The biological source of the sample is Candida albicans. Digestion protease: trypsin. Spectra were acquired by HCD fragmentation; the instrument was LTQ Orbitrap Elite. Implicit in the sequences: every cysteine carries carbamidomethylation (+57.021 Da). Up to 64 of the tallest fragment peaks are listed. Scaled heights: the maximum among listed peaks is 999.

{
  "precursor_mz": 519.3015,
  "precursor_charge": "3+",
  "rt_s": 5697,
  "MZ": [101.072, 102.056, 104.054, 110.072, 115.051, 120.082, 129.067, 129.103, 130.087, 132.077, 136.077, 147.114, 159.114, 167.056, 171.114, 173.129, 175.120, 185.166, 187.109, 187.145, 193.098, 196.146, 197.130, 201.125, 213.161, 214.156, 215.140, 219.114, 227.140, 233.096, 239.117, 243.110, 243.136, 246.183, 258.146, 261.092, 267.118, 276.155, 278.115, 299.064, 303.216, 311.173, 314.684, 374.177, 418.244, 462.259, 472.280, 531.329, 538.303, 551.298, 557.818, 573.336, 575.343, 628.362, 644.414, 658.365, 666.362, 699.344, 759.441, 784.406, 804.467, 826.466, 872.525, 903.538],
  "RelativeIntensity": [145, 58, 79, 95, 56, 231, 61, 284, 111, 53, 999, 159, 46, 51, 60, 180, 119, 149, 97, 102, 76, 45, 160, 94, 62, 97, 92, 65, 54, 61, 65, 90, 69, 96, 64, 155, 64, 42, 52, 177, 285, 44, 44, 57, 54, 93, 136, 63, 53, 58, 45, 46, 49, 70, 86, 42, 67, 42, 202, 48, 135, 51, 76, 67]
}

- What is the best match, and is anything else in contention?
  QLSINQIDLLDKR
Conf.: very high

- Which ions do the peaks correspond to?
  * 175.120 = y1
* 303.216 = y2
* 418.244 = y3
* 531.329 = y4
* 644.414 = y5
* 759.441 = y6
* 872.525 = y7
* 557.818 = y9++
* 311.173 = b3-H2O
* 538.303 = b5-H2O
* 666.362 = b6-H2O
* 101.072 = a1
* 214.156 = a2
Further peaks fit a co-eluting peptide: GGYMELVGFKPEVK/3 at m/z 518.61, with b2 115.051, y1 147.114, y2 246.183, b3 278.115, y4 472.280, y7 804.467, y8 903.538